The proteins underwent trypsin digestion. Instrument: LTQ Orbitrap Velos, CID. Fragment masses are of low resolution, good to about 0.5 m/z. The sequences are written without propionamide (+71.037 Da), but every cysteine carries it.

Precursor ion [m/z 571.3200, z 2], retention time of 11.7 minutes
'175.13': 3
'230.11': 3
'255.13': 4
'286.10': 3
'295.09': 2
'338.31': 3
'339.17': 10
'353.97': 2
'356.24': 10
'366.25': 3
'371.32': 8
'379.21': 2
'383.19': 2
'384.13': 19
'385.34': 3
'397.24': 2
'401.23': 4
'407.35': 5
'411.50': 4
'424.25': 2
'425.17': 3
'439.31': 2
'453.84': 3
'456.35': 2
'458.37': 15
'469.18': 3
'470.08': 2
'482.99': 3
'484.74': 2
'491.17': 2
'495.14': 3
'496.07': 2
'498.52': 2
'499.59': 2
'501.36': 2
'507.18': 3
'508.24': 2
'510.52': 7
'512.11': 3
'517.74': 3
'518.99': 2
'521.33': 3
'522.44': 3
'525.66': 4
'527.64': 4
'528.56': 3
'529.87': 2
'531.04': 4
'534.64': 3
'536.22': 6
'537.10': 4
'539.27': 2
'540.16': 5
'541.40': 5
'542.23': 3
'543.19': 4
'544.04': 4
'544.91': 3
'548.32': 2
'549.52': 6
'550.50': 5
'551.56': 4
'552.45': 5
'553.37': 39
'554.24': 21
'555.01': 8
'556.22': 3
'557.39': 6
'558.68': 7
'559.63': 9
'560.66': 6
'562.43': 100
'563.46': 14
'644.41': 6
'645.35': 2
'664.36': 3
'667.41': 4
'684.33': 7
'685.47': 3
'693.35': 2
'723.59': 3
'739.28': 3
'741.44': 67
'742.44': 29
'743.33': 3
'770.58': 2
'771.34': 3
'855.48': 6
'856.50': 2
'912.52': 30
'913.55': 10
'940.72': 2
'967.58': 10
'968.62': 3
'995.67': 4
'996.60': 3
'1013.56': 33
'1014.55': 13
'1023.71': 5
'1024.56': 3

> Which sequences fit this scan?
KTGNPSVSPVR
How sure: high, 99%
Competing matches: none in contention

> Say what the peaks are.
[(175.13, "y1"), (371.32, "y3"), (458.37, "y4"), (557.39, "y5"), (644.41, "y6"), (741.44, "y7"), (855.48, "y8"), (912.52, "y9"), (1013.56, "y10"), (230.11, "b2"), (401.23, "b4"), (684.33, "b7"), (771.34, "b8"), (967.58, "b10"), (383.19, "b4-H2O"), (384.13, "b4-NH3"), (667.41, "b7-NH3"), (562.43, "precursor-H2O++"), (645.35, "y6 13C"), (685.47, "b7 13C"), (742.44, "y7 13C"), (856.50, "y8 13C"), (913.55, "y9 13C"), (968.62, "b10 13C"), (1014.55, "y10 13C")]

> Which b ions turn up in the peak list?
b2, b4, b7, b8 and b10.

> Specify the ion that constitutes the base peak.
The ion at m/z 562.43 is precursor-H2O++, corresponding to the whole peptide after loss of water.

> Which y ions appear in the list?
y1, y3, y4, y5, y6, y7, y8, y9 and y10.

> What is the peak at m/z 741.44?
At m/z 741.44: y7, corresponding to the last 7 residues (PSVSPVR), charge 1+.